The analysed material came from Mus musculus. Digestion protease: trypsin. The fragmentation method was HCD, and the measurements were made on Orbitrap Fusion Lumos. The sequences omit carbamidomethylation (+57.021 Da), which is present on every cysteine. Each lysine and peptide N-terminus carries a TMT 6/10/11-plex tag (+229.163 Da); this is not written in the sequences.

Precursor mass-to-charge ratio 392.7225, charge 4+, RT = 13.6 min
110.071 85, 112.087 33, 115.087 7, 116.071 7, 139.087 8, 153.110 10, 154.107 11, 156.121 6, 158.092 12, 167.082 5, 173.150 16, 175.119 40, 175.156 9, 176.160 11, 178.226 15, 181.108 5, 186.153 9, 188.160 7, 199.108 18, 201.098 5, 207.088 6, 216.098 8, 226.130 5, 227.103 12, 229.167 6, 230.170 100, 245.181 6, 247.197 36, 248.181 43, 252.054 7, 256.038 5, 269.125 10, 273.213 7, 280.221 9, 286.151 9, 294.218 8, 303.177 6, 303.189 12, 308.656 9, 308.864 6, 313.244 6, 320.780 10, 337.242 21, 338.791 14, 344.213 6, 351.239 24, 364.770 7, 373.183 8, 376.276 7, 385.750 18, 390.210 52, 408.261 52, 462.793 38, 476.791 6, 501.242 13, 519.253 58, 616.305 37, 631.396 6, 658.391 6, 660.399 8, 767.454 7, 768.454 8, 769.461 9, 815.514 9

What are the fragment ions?
175.119 = y1, 303.177 = y2, 390.210 = y3, 519.253 = y4, 616.305 = y5, 308.656 = y5^2, 294.218 = b1^2, 351.239 = b2^2, 815.514 = b3, 408.261 = b3^2, 476.791 = b4^2, 158.092 = y1-NH3, 286.151 = y2-NH3, 373.183 = y3-NH3, 501.242 = y4-H2O, 199.108 = int PE-CO, 216.098 = int SQ, 227.103 = int PE, 110.071 = Imm-H, 112.087 = Imm-R-NH3, 230.170 = whole tag

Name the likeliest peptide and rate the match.
KNNHPESQR
Probability correct: 0.99
Other possibilities: none

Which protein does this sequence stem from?
CD109 antigen (Cd109, Q8R422), residues 402 to 410.

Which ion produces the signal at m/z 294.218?
m/z 294.218 is due to b1^2, that is, the first residue (K), charge 2+.

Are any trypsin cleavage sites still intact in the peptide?
Number missed: 1, directly after K1.